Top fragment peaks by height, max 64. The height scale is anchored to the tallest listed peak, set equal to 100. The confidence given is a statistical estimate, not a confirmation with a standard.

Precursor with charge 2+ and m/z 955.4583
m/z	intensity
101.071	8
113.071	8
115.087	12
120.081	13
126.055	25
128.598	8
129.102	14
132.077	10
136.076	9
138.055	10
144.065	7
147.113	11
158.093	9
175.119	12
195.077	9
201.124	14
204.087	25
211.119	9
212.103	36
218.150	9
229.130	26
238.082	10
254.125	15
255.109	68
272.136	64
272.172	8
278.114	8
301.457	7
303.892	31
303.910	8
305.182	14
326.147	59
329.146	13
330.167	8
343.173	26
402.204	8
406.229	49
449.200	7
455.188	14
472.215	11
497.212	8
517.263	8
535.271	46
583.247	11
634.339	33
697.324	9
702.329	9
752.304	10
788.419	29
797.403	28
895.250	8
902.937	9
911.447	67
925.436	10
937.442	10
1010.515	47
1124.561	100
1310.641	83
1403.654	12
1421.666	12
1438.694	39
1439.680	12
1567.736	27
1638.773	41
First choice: NR[+0.9840]AEQWNVNYVETSAK
Assignment confidence: 99%
Next best: nothing close
Modifications: citrullination on R2
Chemical formula: C82H124N24O29
Monoisotopic mass: 1908.8966 Da
Mass error: +2.8 ppm
Bond coverage: 14 of 15
From protein: Ras-related protein Ral-A (RALA, P11233)
Position in protein: 144-159
Taxon: Homo sapiens
Neutral mass: 1908.902 Da
Residues whose order the peaks leave open: N1-R2
Identified fragments:
immonium Q	101.071
y1-H2O	129.102
immonium Y	136.076
y1	147.113
y2-NH3	201.124
y2	218.150
internal R[+0.9840]A	229.130
b2-H2O	254.125
b2-NH3	255.109
b2	272.136
internal NY	278.114
y3	305.182
b3-NH3	326.147
internal AEQ	329.146
internal VET	330.167
b3	343.173
y4	406.229
b4-NH3	455.188
b4	472.215
y5-H2O	517.263
y5	535.271
b5-NH3	583.247
y6	634.339
y7	797.403
y8	911.447
y9	1010.515
y10	1124.561
y11	1310.641
y12-NH3	1421.666
y12	1438.694
y13	1567.736
y14	1638.773

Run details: The sample was sourced from Homo sapiens. The proteins had been digested by trypsin. Fragmentation was done with HCD.